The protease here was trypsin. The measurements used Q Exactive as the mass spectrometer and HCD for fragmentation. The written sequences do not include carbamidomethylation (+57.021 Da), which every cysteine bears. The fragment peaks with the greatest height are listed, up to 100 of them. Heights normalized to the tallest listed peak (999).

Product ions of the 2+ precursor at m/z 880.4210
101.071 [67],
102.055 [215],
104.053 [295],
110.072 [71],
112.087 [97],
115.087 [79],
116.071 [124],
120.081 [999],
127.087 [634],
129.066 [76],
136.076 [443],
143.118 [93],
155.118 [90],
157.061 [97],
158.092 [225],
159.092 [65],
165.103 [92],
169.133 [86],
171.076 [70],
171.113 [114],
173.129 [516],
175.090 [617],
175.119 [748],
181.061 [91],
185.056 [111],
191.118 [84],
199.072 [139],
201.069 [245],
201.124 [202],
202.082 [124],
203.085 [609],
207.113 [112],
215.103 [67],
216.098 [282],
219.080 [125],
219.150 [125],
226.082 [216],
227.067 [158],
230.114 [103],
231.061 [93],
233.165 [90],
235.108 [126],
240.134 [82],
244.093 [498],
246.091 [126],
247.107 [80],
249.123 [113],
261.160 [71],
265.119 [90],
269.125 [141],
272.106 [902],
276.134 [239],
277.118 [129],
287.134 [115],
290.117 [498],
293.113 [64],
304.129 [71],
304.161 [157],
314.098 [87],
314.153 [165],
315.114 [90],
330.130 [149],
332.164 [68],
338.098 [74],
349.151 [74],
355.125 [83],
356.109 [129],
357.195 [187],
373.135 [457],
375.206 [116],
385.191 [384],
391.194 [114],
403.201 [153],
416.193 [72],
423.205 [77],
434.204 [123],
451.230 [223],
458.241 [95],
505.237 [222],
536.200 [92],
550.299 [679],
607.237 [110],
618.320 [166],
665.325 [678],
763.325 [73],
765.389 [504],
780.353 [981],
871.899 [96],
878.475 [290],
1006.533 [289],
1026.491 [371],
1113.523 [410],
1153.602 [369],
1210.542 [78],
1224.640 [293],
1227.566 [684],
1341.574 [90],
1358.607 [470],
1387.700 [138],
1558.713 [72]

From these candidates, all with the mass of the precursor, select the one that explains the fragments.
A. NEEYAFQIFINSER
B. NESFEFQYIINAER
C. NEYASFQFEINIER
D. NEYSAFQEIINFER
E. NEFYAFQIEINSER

A

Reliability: 0.99
Ion assignments:
imm Q 101.071
imm E 102.055
imm R-17 112.087
imm F 120.081
imm Y 136.076
y1-17 158.092
y1 175.119
a2 216.098
b2-18 226.082
b2-17 227.067
b2 244.093
y2-17 287.134
y2 304.161
b3-18 355.125
b3-17 356.109
b3 373.135
internal FIN 375.206
y3 391.194
y4 505.237
b4 536.200
b5 607.237
y5 618.320
y6 765.389
precursor-17^2+ 871.899
y7 878.475
y8 1006.533
y9 1153.602
y10 1224.640
y11 1387.700